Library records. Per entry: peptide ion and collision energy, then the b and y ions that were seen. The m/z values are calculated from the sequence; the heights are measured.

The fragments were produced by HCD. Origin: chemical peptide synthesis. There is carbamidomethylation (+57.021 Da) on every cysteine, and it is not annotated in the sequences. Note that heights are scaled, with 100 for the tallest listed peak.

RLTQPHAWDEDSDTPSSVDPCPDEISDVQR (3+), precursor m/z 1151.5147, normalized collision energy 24
175.119 3 y1
303.178 3 y2
402.246 5 y3
499.299 8 b4
553.281 5 b9²⁺
604.305 11 y5
658.301 26 y11²⁺
675.315 11 b11²⁺
715.814 8 y12²⁺
717.389 3 y6
733.410 5 b6
776.345 16 b13²⁺
804.448 5 b7
826.869 21 b14²⁺
846.432 5 y7
900.907 26 y16²⁺
918.911 8 b16²⁺
951.431 5 y17²⁺
962.427 8 b17²⁺
990.527 3 b8
1011.961 21 b18²⁺
1058.511 18 y9
1069.475 100 b19²⁺
1198.016 13 b21²⁺
1218.542 3 y10
1304.056 3 b23²⁺
1315.595 58 y11
1368.578 3 b24²⁺
1425.120 3 b25²⁺
1430.622 18 y12
1551.682 3 b13
1652.730 5 b14
1800.807 3 y16

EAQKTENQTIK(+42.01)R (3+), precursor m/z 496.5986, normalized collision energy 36
173.116 1 y2²⁺
175.119 42 y1
201.087 3 b2
229.658 5 y3²⁺
329.146 1 b3
345.224 86 y2
458.309 97 y3
558.288 3 b5
559.356 100 y4
580.325 9 y9²⁺
687.415 18 y5
801.458 10 y6
930.500 6 y7
1031.548 13 y8

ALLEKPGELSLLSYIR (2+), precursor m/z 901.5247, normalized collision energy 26
175.119 3 y1
185.128 8 b2
298.213 15 b3
427.255 25 b4
538.298 3 y4
555.350 7 b5
624.353 2 y11²⁺
651.382 2 y5
652.403 2 b6
688.401 22 y12²⁺
752.922 7 y13²⁺
764.466 1 y6
809.464 12 y14²⁺
838.467 2 b8
851.499 4 y7
866.006 2 y15²⁺
951.551 1 b9
964.583 5 y8
1093.625 1 y9
1150.647 4 y10
1151.667 3 b11
1247.699 100 y11
1375.794 6 y12
1504.837 3 y13

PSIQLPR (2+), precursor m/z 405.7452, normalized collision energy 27
175.119 5 y1
185.092 29 b2
272.172 12 y2
298.176 5 b3
313.703 2 y5²⁺
385.256 12 y3
426.235 5 b4
513.314 46 y4
626.398 48 y5
713.430 100 y6

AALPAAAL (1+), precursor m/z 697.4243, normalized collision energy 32
132.102 3 y1
143.081 7 b2
256.166 9 b3
274.176 10 y3
345.213 5 y4
353.218 15 b4
424.255 26 b5
442.266 100 y5
495.293 22 b6
555.350 7 y6
566.330 10 b7

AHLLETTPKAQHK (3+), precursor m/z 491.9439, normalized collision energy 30
147.113 15 y1
209.103 100 b2
284.172 7 y2
322.187 37 b3
354.711 30 y6²⁺
405.235 4 y7²⁺
412.230 3 y3
435.271 8 b4
455.759 9 y8²⁺
483.267 14 y4
520.280 13 y9²⁺
564.314 15 b5
576.822 33 y10²⁺
611.362 9 y5
633.364 50 y11²⁺
664.359 3 b12²⁺
665.362 9 b6
701.894 2 y12²⁺
708.415 43 y6
766.409 4 b7
809.463 5 y7
910.510 10 y8
1039.553 9 y9
1152.637 2 y10

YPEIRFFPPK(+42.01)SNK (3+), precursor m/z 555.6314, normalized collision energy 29
147.113 4 y1
261.123 3 b2
261.156 2 y2
348.188 4 y3
356.703 14 y6²⁺
477.248 3 b7²⁺
518.293 1 y4
581.822 2 y9²⁺
615.346 13 y5
638.364 16 y10²⁺
659.351 1 b5
702.885 39 y11²⁺
712.399 16 y6
751.412 100 y12²⁺
806.420 1 b6
953.488 5 b7

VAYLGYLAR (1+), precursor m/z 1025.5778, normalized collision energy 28
175.119 100 y1
334.176 47 b3
359.240 9 y3
447.260 11 b4
504.282 37 b5
579.325 13 y5
667.345 69 b6
780.429 26 b7
851.466 17 b8

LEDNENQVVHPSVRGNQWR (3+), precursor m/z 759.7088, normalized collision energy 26
175.119 5 y1
243.134 22 b2
358.161 8 b3
472.204 7 b4
501.765 4 y8²⁺
550.291 100 y9²⁺
601.246 9 b5
618.821 90 y10²⁺
668.355 66 y11²⁺
715.289 3 b6
717.889 56 y12²⁺
781.919 33 y13²⁺
838.940 73 y14²⁺
843.348 6 b7
903.461 20 y15²⁺
942.416 5 b8
960.483 23 y16²⁺
1017.996 77 y17²⁺
1041.485 3 b9
1082.518 13 y18²⁺
1178.544 14 b10

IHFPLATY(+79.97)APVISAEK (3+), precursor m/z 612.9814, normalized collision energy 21
251.150 4 b2
372.219 52 y7²⁺
390.724 4 b7²⁺
398.219 7 b3
407.737 15 y8²⁺
434.225 9 y4
512.239 47 b8²⁺
529.252 1 y9²⁺
547.309 17 y5
547.757 31 b9²⁺
579.776 61 y10²⁺
596.284 8 b10²⁺
608.355 10 b5
615.294 17 y11²⁺
645.818 6 b11²⁺
646.377 5 y6
679.393 36 b6
702.360 1 b12²⁺
720.363 4 y13²⁺
743.430 100 y7
745.876 1 b13²⁺
780.440 7 b7
793.897 4 y14²⁺
814.467 15 y8
1023.470 14 b8
1057.497 13 y9
1094.507 27 b9
1158.544 2 y10
1290.628 1 b11